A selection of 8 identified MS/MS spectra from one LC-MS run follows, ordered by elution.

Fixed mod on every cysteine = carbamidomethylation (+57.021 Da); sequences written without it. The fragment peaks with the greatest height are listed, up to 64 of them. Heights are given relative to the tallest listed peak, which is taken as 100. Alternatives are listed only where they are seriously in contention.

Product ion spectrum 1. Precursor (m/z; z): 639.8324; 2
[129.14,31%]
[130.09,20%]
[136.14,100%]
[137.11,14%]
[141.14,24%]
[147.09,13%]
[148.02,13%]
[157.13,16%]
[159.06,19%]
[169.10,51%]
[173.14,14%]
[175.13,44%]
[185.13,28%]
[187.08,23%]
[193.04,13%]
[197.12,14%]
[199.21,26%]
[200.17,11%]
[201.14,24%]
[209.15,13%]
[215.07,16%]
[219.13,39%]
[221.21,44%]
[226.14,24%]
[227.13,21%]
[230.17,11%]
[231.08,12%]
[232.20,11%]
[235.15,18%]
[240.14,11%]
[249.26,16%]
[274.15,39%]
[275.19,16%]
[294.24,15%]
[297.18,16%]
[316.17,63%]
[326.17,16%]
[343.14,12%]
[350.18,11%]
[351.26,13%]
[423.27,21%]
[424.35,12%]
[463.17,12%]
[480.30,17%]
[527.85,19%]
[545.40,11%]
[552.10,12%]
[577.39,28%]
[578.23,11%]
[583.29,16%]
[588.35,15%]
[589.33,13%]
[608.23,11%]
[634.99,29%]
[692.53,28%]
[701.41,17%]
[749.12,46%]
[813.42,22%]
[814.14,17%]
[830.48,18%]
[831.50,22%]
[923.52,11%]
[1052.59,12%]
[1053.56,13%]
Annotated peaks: 148.02 = y1 +E, 219.13 = y2 +A, 316.17 = y3 +P, 923.52 = y9, 1052.59 = y10 +E, 201.14 = y2-H2O, 209.15 = b2-H2O, 199.21 = a2
Leading candidate: LLEQGPPVEPAE (very likely, 90%)
Modified residues: none | Chemical formula: C57H91N13O20 | Precursor mass error: -0.1 ppm | Source protein: DNA ligase A (ligA, A0QUW7) | Protein's organism: Mycolicibacterium smegmatis

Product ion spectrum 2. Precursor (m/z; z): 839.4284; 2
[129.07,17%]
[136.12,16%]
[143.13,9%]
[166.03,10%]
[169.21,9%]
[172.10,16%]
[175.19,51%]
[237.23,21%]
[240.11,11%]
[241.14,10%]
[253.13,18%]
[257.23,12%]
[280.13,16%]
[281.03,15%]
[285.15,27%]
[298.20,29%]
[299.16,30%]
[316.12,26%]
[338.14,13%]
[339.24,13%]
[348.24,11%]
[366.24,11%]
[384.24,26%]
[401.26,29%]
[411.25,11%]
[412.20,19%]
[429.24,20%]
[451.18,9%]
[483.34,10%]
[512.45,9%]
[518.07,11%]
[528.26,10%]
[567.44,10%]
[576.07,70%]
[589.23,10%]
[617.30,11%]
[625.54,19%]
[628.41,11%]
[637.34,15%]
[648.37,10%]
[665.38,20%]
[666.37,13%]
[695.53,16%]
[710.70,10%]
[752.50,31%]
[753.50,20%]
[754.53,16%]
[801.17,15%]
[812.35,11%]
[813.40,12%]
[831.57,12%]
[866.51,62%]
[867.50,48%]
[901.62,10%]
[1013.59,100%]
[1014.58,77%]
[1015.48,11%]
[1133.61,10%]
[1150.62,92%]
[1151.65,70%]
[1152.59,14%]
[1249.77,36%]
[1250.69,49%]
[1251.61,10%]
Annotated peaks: 175.19 = y1 +R, 338.14 = y2 +Y, 451.18 = y3 +L, 695.53 = y5 +PF, 752.50 = y6 +G, 866.51 = y7 +N, 1013.59 = y8 +F, 1150.62 = y9 +H, 576.07 = y9 2+, 1249.77 = y10 +V, 625.54 = y10 2+, 710.70 = y12 2+ +GI, 172.10 = b2 +GN, 316.12 = b4 +SG, 429.24 = b5 +I, 528.26 = b6 +V, 665.38 = b7 +H, 812.35 = b8 +F, 1133.61 = y9-NH3, 298.20 = b4-H2O, 299.16 = b4-NH3, 411.25 = b5-H2O, 412.20 = b5-NH3, 648.37 = b7-NH3, 401.26 = a5, 637.34 = a7, 136.12 = Y immonium, 1014.58 = y8 13C, 1151.65 = y9 13C
Leading candidate: GNSGIVHFNGPFLYR (near certain, 99%)
Modified residues: none | Chemical formula: C78H112N22O20 | Precursor mass error: -0.0 ppm | Source protein: Adenosylmethionine--8-amino-7-oxononanoate transaminase (MSMEG_2450, A0QV52) | Protein's organism: Mycolicibacterium smegmatis

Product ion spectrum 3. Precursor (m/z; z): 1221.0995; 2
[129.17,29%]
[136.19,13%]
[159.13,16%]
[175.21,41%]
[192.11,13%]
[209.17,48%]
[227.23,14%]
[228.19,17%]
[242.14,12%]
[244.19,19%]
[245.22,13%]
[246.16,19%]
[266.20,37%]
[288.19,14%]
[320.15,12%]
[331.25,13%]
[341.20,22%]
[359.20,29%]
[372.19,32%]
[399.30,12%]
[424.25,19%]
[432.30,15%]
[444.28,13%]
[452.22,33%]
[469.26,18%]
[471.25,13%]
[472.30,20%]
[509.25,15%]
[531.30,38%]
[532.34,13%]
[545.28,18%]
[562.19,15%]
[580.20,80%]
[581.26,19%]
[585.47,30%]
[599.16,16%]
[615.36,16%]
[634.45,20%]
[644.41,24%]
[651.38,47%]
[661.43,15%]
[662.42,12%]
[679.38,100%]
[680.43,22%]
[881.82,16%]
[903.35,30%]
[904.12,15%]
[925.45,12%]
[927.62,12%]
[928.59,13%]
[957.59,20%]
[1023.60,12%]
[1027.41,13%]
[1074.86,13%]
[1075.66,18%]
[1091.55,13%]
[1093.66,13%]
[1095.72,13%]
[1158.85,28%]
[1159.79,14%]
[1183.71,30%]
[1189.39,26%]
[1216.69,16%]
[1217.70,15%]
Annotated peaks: 175.21 = y1 +R, 288.19 = y2 +L, 585.47 = y5 +VVV, 957.59 = y9, 1183.71 = y11 +PE, 209.17 = b2 +AH, 266.20 = b3 +G, 452.22 = b4 +W, 580.20 = b5 +Q, 679.38 = b6 +V, 661.43 = b6-H2O, 1093.66 = b10-H2O, 424.25 = a4, 651.38 = a6, 136.19 = Y immonium, 159.13 = W immonium, 581.26 = b5 13C, 680.43 = b6 13C
Leading candidate: AHGWQVPAYTM[Oxidation]PEGAEDVVVLR (very likely, 90%)
Modified residues: oxidation on M11 | Chemical formula: C109H165N29O33S | Precursor mass error: -0.0 ppm

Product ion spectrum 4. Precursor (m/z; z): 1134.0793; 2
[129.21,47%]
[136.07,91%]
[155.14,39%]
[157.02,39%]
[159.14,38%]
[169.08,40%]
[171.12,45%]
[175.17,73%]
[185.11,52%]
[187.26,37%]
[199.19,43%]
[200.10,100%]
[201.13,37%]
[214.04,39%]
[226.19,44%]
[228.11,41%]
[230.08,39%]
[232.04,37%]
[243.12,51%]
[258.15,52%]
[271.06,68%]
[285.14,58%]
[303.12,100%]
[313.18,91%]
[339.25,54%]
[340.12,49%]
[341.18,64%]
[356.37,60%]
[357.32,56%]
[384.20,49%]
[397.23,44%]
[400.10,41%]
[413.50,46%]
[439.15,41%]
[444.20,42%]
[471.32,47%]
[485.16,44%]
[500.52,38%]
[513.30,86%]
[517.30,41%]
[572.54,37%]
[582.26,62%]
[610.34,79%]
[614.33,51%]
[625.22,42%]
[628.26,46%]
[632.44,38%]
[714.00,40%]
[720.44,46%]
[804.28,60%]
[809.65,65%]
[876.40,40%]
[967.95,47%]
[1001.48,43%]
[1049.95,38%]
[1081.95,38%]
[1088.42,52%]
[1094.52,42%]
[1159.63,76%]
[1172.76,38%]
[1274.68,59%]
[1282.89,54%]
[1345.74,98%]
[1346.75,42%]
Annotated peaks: 175.17 = y1 +R, 232.04 = y2 +G, 303.12 = y3 +A, 517.30 = y5 +VD, 876.40 = y8 +EET, 1159.63 = y11 +ALV, 1274.68 = y12 +D, 1345.74 = y13 +A, 129.21 = b2 +AG, 200.10 = b3 +A, 271.06 = b4 +A, 384.20 = b5 +L, 513.30 = b6 +E, 610.34 = b7-NH3, 1346.75 = y13 13C
Leading candidate: AGAALENPVVADALVEETVDAGR (near certain, 99%)
Modified residues: none | Chemical formula: C96H159N27O36 | Precursor mass error: -0.0 ppm | Source protein: SEC-C motif domain protein (MSMEI_1247, I7FFT2) | Protein's organism: Mycolicibacterium smegmatis

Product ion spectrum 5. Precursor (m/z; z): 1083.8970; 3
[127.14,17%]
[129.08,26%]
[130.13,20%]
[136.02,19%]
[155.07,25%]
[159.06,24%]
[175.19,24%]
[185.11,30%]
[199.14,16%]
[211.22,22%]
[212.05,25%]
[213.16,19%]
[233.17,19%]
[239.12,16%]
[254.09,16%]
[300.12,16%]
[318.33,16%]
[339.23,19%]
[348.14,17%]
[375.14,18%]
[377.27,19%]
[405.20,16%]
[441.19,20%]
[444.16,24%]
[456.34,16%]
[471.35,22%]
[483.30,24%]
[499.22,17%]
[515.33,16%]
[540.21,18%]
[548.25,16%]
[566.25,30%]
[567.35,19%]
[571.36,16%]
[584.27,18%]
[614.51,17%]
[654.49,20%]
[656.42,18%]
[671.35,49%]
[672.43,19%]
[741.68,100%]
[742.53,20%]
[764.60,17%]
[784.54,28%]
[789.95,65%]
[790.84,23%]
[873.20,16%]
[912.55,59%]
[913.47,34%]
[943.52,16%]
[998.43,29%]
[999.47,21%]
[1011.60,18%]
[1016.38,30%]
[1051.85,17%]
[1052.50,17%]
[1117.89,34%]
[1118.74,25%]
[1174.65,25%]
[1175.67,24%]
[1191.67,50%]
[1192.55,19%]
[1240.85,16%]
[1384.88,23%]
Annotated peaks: 175.19 = y1 +R, 614.51 = y5, 671.35 = y6 +G, 784.54 = y7 +L, 912.55 = y9 +GA, 1011.60 = y10 +V, 1174.65 = y11 +Y, 1384.88 = y13 +PI, 741.68 = y14 2+ +P, 789.95 = y15 2+ +P, 1117.89 = y22 2+, 239.12 = b2 +HT, 483.30 = b4 +LM, 584.27 = b5 +T, 1016.38 = b9, 566.25 = b5-H2O, 998.43 = b9-H2O, 211.22 = a2, 136.02 = Y immonium, 672.43 = y6 13C, 913.47 = y9 13C, 999.47 = b9-H2O 13C
Leading candidate: HTLMTPTFSPGPSPYGPPPIYVGALGPQLTR (very likely, 90%)
Modified residues: none | Chemical formula: C151H229N37O41S | Precursor mass error: -0.0 ppm

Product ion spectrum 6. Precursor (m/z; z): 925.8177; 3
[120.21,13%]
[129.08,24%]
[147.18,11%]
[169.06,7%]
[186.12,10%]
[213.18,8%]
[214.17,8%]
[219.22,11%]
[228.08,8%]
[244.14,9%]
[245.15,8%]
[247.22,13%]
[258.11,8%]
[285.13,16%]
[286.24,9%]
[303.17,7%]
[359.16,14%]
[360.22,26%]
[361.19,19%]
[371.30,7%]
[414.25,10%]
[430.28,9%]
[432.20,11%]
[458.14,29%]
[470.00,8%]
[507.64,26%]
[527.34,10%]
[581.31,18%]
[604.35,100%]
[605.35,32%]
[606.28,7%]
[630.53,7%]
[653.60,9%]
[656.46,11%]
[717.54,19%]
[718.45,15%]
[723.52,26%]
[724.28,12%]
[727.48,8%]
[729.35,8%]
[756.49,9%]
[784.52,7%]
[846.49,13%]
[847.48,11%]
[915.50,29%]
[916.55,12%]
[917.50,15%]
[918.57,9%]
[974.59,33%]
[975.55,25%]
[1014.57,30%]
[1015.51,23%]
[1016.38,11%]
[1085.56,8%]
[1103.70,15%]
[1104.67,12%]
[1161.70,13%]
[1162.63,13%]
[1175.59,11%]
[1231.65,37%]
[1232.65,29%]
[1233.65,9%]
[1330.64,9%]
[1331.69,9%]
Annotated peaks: 147.18 = y1 +K, 303.17 = y3 +GV, 360.22 = y4 +G, 604.35 = y6 +PF, 717.54 = y7 +L, 846.49 = y8 +E, 917.50 = y9 +A, 974.59 = y10 +G, 1103.70 = y11 +E, 1231.65 = y13 +GA, 1330.64 = y14 +V, 414.25 = b4, 527.34 = b5 +I, 656.46 = b6 +E, 727.48 = b7 +A, 784.52 = b8 +G, 915.50 = b9 +M, 1014.57 = b10 +V, 1161.70 = b11 +F, 581.31 = b11 2+, 723.52 = b14 2+ +VNA, 228.08 = y2-H2O, 1085.56 = y11-H2O, 258.11 = a3, 756.49 = a8, 120.21 = F immonium, 605.35 = y6 13C, 916.55 = b9 13C, 918.57 = y9 13C, 975.55 = y10 13C, 1015.51 = b10 13C, 1104.67 = y11 13C, 1232.65 = y13 13C, 1331.69 = y14 13C
Leading candidate: VADKIEAGMVFVNAVGAEGAELPFGGVK (near certain, 99%)
Modified residues: none | Chemical formula: C125H199N31O38S | Precursor mass error: -0.0 ppm

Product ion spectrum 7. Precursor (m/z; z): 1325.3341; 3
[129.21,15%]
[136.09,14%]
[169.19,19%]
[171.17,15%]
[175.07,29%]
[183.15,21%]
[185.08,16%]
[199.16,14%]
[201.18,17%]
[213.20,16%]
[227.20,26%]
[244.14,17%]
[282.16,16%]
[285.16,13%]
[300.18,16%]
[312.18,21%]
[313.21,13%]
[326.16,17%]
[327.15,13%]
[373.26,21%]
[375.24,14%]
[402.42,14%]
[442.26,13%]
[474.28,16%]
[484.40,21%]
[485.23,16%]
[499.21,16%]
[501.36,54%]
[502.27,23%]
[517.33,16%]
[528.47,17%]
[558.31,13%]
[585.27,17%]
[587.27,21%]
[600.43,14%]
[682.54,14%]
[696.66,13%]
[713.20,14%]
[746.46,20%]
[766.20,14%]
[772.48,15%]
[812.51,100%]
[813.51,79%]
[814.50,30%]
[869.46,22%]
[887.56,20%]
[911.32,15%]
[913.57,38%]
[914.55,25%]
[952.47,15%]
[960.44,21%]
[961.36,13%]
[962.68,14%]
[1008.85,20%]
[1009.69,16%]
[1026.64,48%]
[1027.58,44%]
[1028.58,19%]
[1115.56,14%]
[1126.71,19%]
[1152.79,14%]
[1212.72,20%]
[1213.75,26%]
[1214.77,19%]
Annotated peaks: 175.07 = y1 +R, 501.36 = y4 +PQT, 812.51 = y7 +PLT, 913.57 = y8 +T, 1026.64 = y9 +L, 1212.72 = y11 +SV, 713.20 = y13 2+ +VL, 244.14 = b2 +SR, 373.26 = b3 +E, 1115.56 = b11, 558.31 = b11 2+, 227.20 = b2-NH3, 952.47 = b18-H2O 2+, 442.26 = a4, 502.27 = y4 13C, 914.55 = y8 13C
Leading candidate: SREPGTSEDGVQFVDTDTLLAESDVLSVLTPLTPQTR (very likely, 90%)
Modified residues: none | Chemical formula: C170H277N45O64 | Precursor mass error: +0.0 ppm | Source protein: D-isomer specific 2-hydroxyacid dehydrogenase NAD-binding protein (MSMEI_2469, I7G083) | Protein's organism: Mycolicibacterium smegmatis

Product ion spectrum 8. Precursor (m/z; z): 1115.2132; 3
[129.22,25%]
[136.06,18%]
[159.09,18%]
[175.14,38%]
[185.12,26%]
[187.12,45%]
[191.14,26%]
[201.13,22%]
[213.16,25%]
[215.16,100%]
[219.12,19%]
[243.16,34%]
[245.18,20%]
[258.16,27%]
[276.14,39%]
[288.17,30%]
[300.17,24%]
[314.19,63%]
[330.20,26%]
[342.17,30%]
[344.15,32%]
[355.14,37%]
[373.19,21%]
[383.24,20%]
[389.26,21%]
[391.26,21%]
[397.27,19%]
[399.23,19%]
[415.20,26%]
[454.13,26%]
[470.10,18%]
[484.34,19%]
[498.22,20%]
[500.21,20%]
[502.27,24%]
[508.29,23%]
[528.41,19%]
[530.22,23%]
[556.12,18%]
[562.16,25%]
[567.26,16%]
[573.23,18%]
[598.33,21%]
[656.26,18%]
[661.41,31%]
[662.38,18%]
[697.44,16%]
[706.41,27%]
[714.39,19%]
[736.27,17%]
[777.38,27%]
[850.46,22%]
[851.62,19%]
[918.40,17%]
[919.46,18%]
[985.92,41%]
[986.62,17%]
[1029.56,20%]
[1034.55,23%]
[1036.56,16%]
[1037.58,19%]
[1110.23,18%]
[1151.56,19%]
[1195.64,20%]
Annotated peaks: 175.14 = y1 +R, 508.29 = y4 +LGY, 850.46 = y7 +DKV, 1036.56 = y9 +AD, 1151.56 = y10 +D, 661.41 = y12 2+ +AV, 985.92 = y18 2+, 777.38 = y21 3+ +IMD, 215.16 = b2 +DV, 314.19 = b3 +V, 714.39 = b7, 187.12 = a2, 136.06 = Y immonium
Leading candidate: DVVLESAVTTIMDFEDSVAAVDADDKVLGYR (very likely, 90%)
Modified residues: none | Chemical formula: C145H231N35O53S | Precursor mass error: +0.0 ppm | Source protein: Malate synthase G (glcB, I7FMS9) | Protein's organism: Mycolicibacterium smegmatis

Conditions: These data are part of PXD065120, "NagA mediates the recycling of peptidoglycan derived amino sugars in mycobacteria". The sample is from Mycolicibacterium smegmatis. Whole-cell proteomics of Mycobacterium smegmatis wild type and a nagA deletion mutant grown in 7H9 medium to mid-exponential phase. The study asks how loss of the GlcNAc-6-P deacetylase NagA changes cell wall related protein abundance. Experimental condition: material: whole cells; medium: Middlebrook 7H9; time: mid-exponential phase (OD600 0.8); genotype: wild type. Proteins were cut into peptides with trypsin. Spectra from Orbitrap Fusion. The fragment scans are low resolution (about ±0.5 m/z).